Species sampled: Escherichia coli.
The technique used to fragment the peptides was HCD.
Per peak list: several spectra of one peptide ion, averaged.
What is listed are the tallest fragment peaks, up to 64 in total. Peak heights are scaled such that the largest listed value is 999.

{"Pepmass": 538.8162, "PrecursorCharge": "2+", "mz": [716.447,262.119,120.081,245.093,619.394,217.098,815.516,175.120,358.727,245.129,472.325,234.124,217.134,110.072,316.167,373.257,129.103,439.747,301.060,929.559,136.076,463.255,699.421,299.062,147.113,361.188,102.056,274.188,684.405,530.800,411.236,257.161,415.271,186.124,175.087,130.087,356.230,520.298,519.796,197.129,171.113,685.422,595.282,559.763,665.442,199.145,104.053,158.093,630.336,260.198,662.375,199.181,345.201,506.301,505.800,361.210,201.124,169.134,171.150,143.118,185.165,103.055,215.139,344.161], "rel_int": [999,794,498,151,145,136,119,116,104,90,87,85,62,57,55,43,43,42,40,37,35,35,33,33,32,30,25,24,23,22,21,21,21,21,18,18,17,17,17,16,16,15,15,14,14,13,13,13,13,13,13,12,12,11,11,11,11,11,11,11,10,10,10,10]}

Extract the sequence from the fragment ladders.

Precursor record: m/z 538.8162 | charge 2+ | neutral mass 1075.618 Da.

y ions read from the C-terminal end; the starting point is water plus a proton (19.018):
y1 175.120: +156.102 = R
y2 274.188: +99.068 = V
y3 373.257: +99.069 = V
y4 472.325: +99.068 = V
y5 619.394: +147.069 = F
y6 716.447: +97.053 = P
y7 815.516: +99.069 = V
y8 929.559: +114.043 = N
Last y -> MH+ (whole peptide): 147.07 = F

b series from the N-terminal end, starting value H+ (1.007):
b2 262.119: +261.112 = a mass that would fit F + N
b3 361.188: +99.069 = V

Sequence matched: FNVPFVVVR (theoretical mass 1075.618 Da).

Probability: 0.99
Peak annotations:
716.447	y6
262.119	b2
120.081	imm F
245.093	b2-NH3
619.394	y5
815.516	y7
175.120	y1
358.727	y6++
245.129	PF internal
472.325	y4
234.124	a2
217.134	PF-CO internal
373.257	y3
929.559	y8
699.421	y6-NH3
361.188	b3
274.188	y2
257.161	y2-NH3
356.230	y3-NH3
197.129	VP internal
199.145	VV internal
158.093	y1-NH3
169.134	VP-CO internal
171.150	VV-CO internal
344.161	b3-NH3